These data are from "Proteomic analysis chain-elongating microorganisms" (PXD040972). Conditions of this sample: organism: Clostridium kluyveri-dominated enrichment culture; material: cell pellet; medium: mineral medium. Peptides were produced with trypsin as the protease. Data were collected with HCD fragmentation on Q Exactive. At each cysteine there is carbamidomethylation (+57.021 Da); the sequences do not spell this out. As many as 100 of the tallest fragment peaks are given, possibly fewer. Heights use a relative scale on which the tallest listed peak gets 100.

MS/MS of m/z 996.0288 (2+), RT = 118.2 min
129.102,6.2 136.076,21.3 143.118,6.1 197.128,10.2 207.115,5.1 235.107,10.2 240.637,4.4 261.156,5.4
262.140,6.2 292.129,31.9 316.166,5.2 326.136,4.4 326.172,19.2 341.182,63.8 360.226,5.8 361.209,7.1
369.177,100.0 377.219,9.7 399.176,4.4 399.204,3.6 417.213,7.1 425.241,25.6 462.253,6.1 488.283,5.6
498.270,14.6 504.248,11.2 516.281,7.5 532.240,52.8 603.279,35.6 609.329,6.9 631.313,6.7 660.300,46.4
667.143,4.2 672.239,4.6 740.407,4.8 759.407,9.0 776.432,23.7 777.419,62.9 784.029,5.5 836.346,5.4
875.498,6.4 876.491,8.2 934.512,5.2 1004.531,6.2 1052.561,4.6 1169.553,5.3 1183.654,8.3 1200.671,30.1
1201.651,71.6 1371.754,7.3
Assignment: QSAVYAGLPVEVPAFTVN[Deamidated]K (confidence 80%)
Observed mass: 1990.043 Da
What each peak is:
262.140  y2
361.209  y3
462.253  y4
609.329  y5
777.419  y7
876.491  y8
1201.651  y11
1371.754  y13
129.102  y1-H2O
759.407  y7-H2O
1183.654  y11-H2O
369.177  b4-NH3
532.240  b5-NH3
603.279  b6-NH3
660.300  b7-NH3
197.128  internal PV
207.115  internal YA-CO
235.107  internal YA
292.129  internal YAG
316.166  internal PAF
326.172  internal PVE
417.213  internal PAFT
425.241  internal PVEV
516.281  internal PAFTV
631.313  internal PAFTVN[Deamidated]
136.076  imm Y